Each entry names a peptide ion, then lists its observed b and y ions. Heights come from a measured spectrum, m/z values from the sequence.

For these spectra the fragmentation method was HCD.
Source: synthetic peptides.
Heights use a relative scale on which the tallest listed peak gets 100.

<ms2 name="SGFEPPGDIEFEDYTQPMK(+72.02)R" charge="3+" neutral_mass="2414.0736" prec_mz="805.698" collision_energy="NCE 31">
<mz_array>603.328 175.119 302.168 731.387 832.435 292.129 997.962 421.172 506.276 995.498 1239.567 416.721 518.225 1110.525 615.277 498.253 1583.654 375.235 1420.590 1897.864 145.061 1812.760 787.326 366.197 1305.563 672.299</mz_array>
<intensity_array>100 70 36 27 22 22 19 18 15 14 12 8 7 7 6 6 4 3 3 3 2 2 2 1 1 1</intensity_array>
<annotation>"y(4)" "y(1)" "y(4)(2+)" "y(5)" "y(6)" "b(3)" "y(16)(2+)" "b(4)" "y(3)" "y(7)" "y(9)" "y(6)(2+)" "b(5)" "y(8)" "b(6)" "y(7)(2+)" "b(14)" "y(2)" "b(13)" "y(15)" "b(2)" "b(16)" "b(8)" "y(5)(2+)" "b(12)" "b(7)"</annotation>
</ms2>

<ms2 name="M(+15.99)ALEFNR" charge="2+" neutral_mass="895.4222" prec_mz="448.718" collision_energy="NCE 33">
<mz_array>565.273 678.357 436.230 749.394 175.119 219.080 332.164 289.162 339.682</mz_array>
<intensity_array>100 93 63 42 41 35 17 16 2</intensity_array>
<annotation>"y(4)" "y(5)" "y(3)" "y(6)" "y(1)" "b(2)" "b(3)" "y(2)" "y(5)(2+)"</annotation>
</ms2>

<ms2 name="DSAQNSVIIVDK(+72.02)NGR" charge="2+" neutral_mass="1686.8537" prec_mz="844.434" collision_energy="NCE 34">
<mz_array>986.563 873.479 760.395 546.299 661.326 1172.663 1286.706 1085.631 232.140 175.119 203.066 402.162 603.237 346.183 274.103 516.205 702.305</mz_array>
<intensity_array>100 74 44 41 37 34 32 28 15 14 13 11 9 8 7 5 3</intensity_array>
<annotation>"y(8)" "y(7)" "y(6)" "y(4)" "y(5)" "y(10)" "y(11)" "y(9)" "y(2)" "y(1)" "b(2)" "b(4)" "b(6)" "y(3)" "b(3)" "b(5)" "b(7)"</annotation>
</ms2>

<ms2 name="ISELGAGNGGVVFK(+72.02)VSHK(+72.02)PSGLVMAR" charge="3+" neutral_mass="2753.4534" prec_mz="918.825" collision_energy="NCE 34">
<mz_array>830.455 1092.583 1254.662 1156.613 330.166 1030.571 1353.731 175.119 1007.051 1167.630 900.495 978.540 1700.915 850.961 1553.847 1064.073 201.123 1128.102 1213.155 1799.984 377.197 584.319</mz_array>
<intensity_array>100 90 70 60 35 31 31 30 28 26 24 17 17 16 15 15 15 14 12 10 6 4</intensity_array>
<annotation>"y(8)" "y(20)(2+)" "y(11)" "y(22)(2+)" "b(3)" "y(9)" "y(12)" "y(1)" "y(18)(2+)" "y(10)" "y(15)(2+)" "y(17)(2+)" "y(14)" "y(14)(2+)" "y(13)" "y(19)(2+)" "b(2)" "y(21)(2+)" "y(23)(2+)" "y(15)" "y(3)" "y(10)(2+)"</annotation>
</ms2>

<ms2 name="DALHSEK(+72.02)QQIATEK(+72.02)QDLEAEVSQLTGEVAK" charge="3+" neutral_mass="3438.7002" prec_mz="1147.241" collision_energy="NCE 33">
<mz_array>932.505 1109.522 1222.606 1293.643 503.282 147.113 1231.653 981.464 853.405 653.289 1360.695 1160.616 604.330 317.218 762.370 491.235</mz_array>
<intensity_array>100 74 67 48 46 43 41 36 34 33 32 30 26 26 26 22</intensity_array>
<annotation>"y(9)" "b(9)" "b(10)" "b(11)" "y(5)" "y(1)" "y(12)" "b(8)" "b(7)" "b(6)" "y(13)" "y(11)" "y(6)" "y(3)" "b(13)(2+)" "b(8)(2+)"</annotation>
</ms2>

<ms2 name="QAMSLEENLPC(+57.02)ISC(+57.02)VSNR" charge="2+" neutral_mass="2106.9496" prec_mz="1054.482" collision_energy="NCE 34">
<mz_array>1092.492 175.119 1319.620 1448.662 722.325 1577.705 200.103 376.194 1205.577 331.143</mz_array>
<intensity_array>100 37 22 19 18 14 13 13 13 9</intensity_array>
<annotation>"y(9)" "y(1)" "y(11)" "y(12)" "y(6)" "y(13)" "b(2)" "y(3)" "y(10)" "b(3)"</annotation>
</ms2>

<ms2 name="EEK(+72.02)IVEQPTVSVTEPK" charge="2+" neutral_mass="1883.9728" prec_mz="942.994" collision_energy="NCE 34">
<mz_array>459.209 244.166 147.113 660.356 957.525 928.462 474.256 572.293</mz_array>
<intensity_array>100 85 51 42 41 41 31 16</intensity_array>
<annotation>"b(3)" "y(2)" "y(1)" "y(6)" "y(9)" "b(7)" "y(4)" "b(4)"</annotation>
</ms2>

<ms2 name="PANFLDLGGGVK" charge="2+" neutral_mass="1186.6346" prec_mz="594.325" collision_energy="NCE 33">
<mz_array>1019.552 169.097 1090.589 283.140 758.441 645.357 530.330 905.509 417.246 147.113 430.208 360.224 658.320 303.203 246.181 543.293 942.468</mz_array>
<intensity_array>100 84 83 82 74 70 65 57 45 25 21 15 11 11 6 5 2</intensity_array>
<annotation>"y(10)" "b(2)" "y(11)" "b(3)" "y(8)" "y(7)" "y(6)" "y(9)" "y(5)" "y(1)" "b(4)" "y(4)" "b(6)" "y(3)" "y(2)" "b(5)" "b(10)"</annotation>
</ms2>

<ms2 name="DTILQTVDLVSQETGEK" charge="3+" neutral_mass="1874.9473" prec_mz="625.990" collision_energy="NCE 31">
<mz_array>778.358 563.267 330.166 434.225 877.426 333.177 217.082 672.356 1105.537 443.250 691.326 990.510 1305.653 886.452 147.113 276.155 571.309 1204.606 771.425 830.444 389.682 999.536</mz_array>
<intensity_array>100 38 38 31 28 22 21 17 17 14 12 9 9 8 7 6 5 5 4 4 3 1</intensity_array>
<annotation>"y(7)" "y(5)" "b(3)" "y(4)" "y(8)" "y(3)" "b(2)" "b(6)" "y(10)" "b(4)" "y(6)" "y(9)" "y(12)" "b(8)" "y(1)" "y(2)" "b(5)" "y(11)" "b(7)" "y(15)(2+)" "y(7)(2+)" "b(9)"</annotation>
</ms2>

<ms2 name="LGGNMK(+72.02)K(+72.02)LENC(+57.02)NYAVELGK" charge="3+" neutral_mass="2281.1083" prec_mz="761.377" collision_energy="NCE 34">
<mz_array>204.134 616.366 446.261 317.218 171.113 673.334 873.450 545.329 779.430 1053.503 893.473 342.177 473.218 228.134 147.113 986.534 1115.577 437.229</mz_array>
<intensity_array>100 98 95 95 68 66 63 60 57 53 44 43 43 40 37 27 16 13</intensity_array>
<annotation>"y(2)" "y(6)" "y(4)" "y(3)" "b(2)" "b(6)" "b(7)" "y(5)" "y(7)" "y(9)" "y(8)" "b(4)" "b(5)" "b(3)" "y(1)" "b(8)" "b(9)" "b(7)(2+)"</annotation>
</ms2>